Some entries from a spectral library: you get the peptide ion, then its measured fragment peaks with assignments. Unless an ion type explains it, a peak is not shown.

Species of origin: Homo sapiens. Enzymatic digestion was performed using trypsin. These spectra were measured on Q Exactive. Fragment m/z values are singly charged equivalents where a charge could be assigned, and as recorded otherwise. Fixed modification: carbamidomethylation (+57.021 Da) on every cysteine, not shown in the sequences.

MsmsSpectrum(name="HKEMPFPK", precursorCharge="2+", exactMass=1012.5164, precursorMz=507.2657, peaks=[(226.155, 27, "y2-H2O"), (227.139, 3, "y2-NH3"), (244.166, 100, "y2"), (248.151, 11, "b2-H2O"), (266.162, 15, "b2"), (312.151, 9, "b5^2+"), (376.168, 3, "MPF internal"), (377.192, 19, "b3-H2O"), (385.688, 2, "b6^2+"), (389.185, 3, "KEM internal"), (391.236, 6, "y3"), (395.204, 11, "b3"), (488.292, 18, "y4"), (498.248, 5, "a4"), (526.245, 14, "b4"), (619.328, 4, "y5"), (623.296, 7, "b5"), (742.371, 31, "a6"), (748.371, 9, "y6"), (752.355, 8, "b6-H2O"), (770.365, 17, "b6"), (876.467, 25, "y7")])
Probability correct: 99%

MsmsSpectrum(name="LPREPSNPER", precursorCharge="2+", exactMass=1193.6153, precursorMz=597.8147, peaks=[(199.107, 1, "EP-CO internal"), (227.102, 1, "EP internal"), (349.233, 2, "b3-H2O"), (367.245, 3, "b3"), (384.188, 4, "y3-NH3"), (401.213, 3, "y3"), (468.290, 1, "a4"), (484.235, 1, "y8-NH3^2+"), (496.290, 1, "b4"), (588.813, 4, "precursor-H2O^2+"), (681.328, 1, "y6-H2O"), (699.341, 20, "y6"), (766.422, 1, "a7"), (794.415, 11, "b7"), (810.379, 2, "y7-H2O"), (828.385, 10, "y7"), (967.465, 4, "y8-NH3"), (1064.515, 5, "y9-NH3"), (1081.538, 5, "y9"), (1194.622, 100, "precursor")])
Probability correct: 99%

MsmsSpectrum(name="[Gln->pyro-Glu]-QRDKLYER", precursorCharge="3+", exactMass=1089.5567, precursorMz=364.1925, peaks=[(234.116, 1, "y3^2+"), (240.146, 7, "a2"), (244.129, 5, "DK internal"), (247.130, 11, "b4-H2O^2+"), (251.114, 5, "b2-NH3"), (265.118, 10, "YE-CO internal"), (268.140, 18, "b2"), (286.151, 11, "y2-H2O"), (287.133, 8, "y2-NH3"), (293.114, 6, "YE internal"), (303.671, 7, "b5-H2O^2+"), (304.161, 34, "y2"), (312.677, 8, "b5^2+"), (366.139, 2, "b3-NH3"), (383.167, 26, "b3"), (449.214, 1, "y3-H2O"), (450.199, 7, "y3-NH3"), (467.225, 100, "y3"), (493.249, 2, "b4-H2O"), (494.236, 3, "b4-NH3"), (511.263, 57, "b4"), (580.310, 20, "y4"), (596.352, 42, "a5"), (606.335, 2, "b5-H2O"), (624.351, 2, "b5"), (1090.565, 13, "precursor")])
Probability correct: 99%

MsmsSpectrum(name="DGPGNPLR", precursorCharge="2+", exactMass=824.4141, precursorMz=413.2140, peaks=[(183.149, 15, "PL-CO internal"), (211.143, 9, "PL internal"), (212.103, 2, "NP internal"), (252.097, 3, "b3-H2O"), (269.124, 12, "PGN internal"), (271.176, 7, "y2-NH3"), (288.201, 2, "y2"), (309.117, 3, "b4-H2O"), (318.679, 1, "y6-NH3^2+"), (367.245, 2, "y3-H2O"), (368.229, 16, "y3-NH3"), (385.256, 71, "y3"), (482.274, 3, "y4-NH3"), (499.300, 30, "y4"), (556.319, 100, "y5"), (653.373, 42, "y6")])
Probability correct: 99%